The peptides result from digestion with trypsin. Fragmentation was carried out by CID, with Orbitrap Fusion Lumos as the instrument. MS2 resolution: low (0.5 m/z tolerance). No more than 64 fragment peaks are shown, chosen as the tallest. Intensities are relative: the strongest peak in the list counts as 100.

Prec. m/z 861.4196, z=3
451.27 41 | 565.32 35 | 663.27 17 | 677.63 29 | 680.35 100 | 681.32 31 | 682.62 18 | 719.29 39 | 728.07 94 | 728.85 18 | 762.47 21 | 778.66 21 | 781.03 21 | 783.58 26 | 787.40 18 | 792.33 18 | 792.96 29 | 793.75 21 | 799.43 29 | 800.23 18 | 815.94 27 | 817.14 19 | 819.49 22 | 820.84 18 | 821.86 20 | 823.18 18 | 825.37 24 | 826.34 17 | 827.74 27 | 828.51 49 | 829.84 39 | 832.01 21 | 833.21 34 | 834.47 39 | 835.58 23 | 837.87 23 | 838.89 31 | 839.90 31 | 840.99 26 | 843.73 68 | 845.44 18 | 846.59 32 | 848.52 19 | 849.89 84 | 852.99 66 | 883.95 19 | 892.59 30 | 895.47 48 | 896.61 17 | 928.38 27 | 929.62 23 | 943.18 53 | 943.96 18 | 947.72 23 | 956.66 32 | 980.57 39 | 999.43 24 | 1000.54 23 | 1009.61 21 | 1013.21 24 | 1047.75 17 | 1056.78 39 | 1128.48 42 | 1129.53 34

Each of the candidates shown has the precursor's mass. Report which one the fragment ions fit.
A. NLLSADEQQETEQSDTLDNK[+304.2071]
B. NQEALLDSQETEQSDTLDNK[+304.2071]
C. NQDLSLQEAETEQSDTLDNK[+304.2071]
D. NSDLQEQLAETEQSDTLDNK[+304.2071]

It's C: NQDLSLQEAETEQSDTLDNK[+304.2071].

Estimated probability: 0.99
Matched peaks:
451.27 → y1
565.32 → y2
680.35 → y3
681.32 → y3 13C
728.07 → y10++
787.40 → b14++
792.33 → y11++
799.43 → b7
800.23 → b7 13C
892.59 → y13++
895.47 → b16++
928.38 → b8
956.66 → y14++
999.43 → b9
1009.61 → y6 or b18++
1013.21 → y15++
1056.78 → y16++
1128.48 → b10
1129.53 → b10 13C